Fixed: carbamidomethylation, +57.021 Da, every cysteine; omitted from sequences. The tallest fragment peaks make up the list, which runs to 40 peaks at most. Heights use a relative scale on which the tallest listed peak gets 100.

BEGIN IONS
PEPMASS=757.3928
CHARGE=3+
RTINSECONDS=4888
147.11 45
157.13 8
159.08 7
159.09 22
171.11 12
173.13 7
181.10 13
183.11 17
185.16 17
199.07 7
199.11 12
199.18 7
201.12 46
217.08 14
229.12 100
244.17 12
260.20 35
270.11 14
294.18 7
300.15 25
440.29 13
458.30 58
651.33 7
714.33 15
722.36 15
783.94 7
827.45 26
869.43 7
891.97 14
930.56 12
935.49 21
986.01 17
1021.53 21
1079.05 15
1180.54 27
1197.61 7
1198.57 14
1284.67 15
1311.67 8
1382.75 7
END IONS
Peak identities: 147.11 (y1+ +K), 260.20 (y2+ +L), 458.30 (y4+ +PT), 1382.75 (y13+), 783.94 (y15++ +AL), 827.45 (y16++ +S), 891.97 (y17++ +E), 935.49 (y18++ +S), 986.01 (y19++ +T), 1021.53 (y20++ +A), 1079.05 (y21++ +D), 229.12 (b2+ +ID), 300.15 (b3+ +A), 440.29 (y4-H2O+), 201.12 (a2+), 159.08 (internal-SA), 171.11 (internal-PT-CO), 181.10 (internal-PT-H2O), 199.07 (internal-SE-H2O), 199.11 (internal-PT), 217.08 (internal-SE)
Top candidate: IDATSESALASRFGVSGYPTLK [99%]
Formula: C100H160N26O34 | Error: -1.1 ppm | Intensity explained: 68% | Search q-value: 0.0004 | Observed mass: 2269.157 Da | Order not fixed by the main ion series: A8-L9, A10-Y18, P19-T20

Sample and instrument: This one is from Equus caballus. Peptides were produced with trypsin as the protease. The fragmentation method was HCD.